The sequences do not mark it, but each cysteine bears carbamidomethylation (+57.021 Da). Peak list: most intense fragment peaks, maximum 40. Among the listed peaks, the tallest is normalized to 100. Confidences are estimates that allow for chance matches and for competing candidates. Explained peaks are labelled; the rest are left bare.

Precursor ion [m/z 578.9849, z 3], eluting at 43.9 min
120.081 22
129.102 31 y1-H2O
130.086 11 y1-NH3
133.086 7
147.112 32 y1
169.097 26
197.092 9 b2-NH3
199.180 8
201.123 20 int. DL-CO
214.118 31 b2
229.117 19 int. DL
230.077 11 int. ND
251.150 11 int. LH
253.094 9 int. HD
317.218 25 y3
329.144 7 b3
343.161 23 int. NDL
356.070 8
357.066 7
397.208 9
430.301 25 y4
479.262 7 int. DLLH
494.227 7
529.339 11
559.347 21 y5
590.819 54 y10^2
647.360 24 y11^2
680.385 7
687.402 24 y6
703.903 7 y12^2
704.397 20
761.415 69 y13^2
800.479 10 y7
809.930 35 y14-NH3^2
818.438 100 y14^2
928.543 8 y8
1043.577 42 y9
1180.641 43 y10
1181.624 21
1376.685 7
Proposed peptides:
1) VNDLLHDQLQELGLK (confidence 0.99)
Modifications: none
Formula: C76H127N21O25
Monoisotopic mass: 1733.9312 Da
Bonds covered: 13 of 14
Protein: Nucleoprotein TPR (NEZAVI_LOCUS8676, A0A9P0MNP3)
Stretches of unproven order: G13-L14

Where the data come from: Sample from Nezara viridula. The sample: material: salivary glands; sex and stage: mature female; extract: soluble protein extract, trypsin digest. Enzyme: trypsin. These spectra were measured on Q Exactive Plus.